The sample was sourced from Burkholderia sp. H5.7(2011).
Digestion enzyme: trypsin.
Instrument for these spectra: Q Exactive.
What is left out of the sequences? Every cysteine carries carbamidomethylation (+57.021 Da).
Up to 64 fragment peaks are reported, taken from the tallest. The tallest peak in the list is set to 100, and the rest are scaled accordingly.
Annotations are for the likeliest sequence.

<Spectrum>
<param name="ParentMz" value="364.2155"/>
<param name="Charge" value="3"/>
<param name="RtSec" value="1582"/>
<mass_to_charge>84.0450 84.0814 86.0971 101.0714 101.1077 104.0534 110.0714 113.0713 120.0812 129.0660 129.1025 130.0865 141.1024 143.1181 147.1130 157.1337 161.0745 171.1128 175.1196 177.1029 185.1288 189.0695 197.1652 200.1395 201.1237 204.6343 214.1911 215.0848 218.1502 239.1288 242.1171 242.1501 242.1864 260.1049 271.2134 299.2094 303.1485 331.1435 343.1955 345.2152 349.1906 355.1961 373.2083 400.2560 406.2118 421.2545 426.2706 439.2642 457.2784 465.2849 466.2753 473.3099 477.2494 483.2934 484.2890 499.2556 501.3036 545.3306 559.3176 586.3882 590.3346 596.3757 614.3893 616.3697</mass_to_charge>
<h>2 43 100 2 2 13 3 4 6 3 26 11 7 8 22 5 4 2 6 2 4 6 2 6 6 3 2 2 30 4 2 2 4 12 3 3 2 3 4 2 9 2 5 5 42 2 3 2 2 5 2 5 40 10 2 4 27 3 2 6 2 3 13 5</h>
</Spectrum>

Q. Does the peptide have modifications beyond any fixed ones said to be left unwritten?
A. Negative.

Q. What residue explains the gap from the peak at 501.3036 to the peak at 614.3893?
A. gap=113.0857; residue=leucine or isoleucine (L/I); residue mass=113.0841

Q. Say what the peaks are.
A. 147.1130 -> y_1 +K | 218.1502 -> y_2 +A | 349.1906 -> y_3 +M | 406.2118 -> y_4 +G | 477.2494 -> y_5 +A | 239.1288 -> y_5^2 | 590.3346 -> y_6 +L | 242.1864 -> b_2 +KL | 501.3036 -> b_5 +TTG | 614.3893 -> b_6 +L | 129.1025 -> y_1-H2O | 130.0865 -> y_1-NH3 | 200.1395 -> y_2-H2O | 201.1237 -> y_2-NH3 | 426.2706 -> b_4-H2O | 483.2934 -> b_5-H2O | 242.1501 -> b_5-H2O^2 | 596.3757 -> b_6-H2O | 101.1077 -> a_1 | 214.1911 -> a_2 | 473.3099 -> a_5 | 101.0714 -> internal AG-CO | 129.0660 -> internal AG | 143.1181 -> internal GL-CO | 157.1337 -> internal LA-CO | 161.0745 -> internal GM-CO | 171.1128 -> internal GL | 185.1288 -> internal LA | 189.0695 -> internal GM | 260.1049 -> internal AGM | 331.1435 -> internal AGMA | 343.1955 -> internal TGLA | 373.2083 -> internal LTTG | 84.0814 -> K-NH3 immonium | 86.0971 -> L/I immonium | 104.0534 -> M immonium

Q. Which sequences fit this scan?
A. KLTTGLAGMAK (confidence 99%)

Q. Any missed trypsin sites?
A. Cleavage did not occur after K1; the total is 1.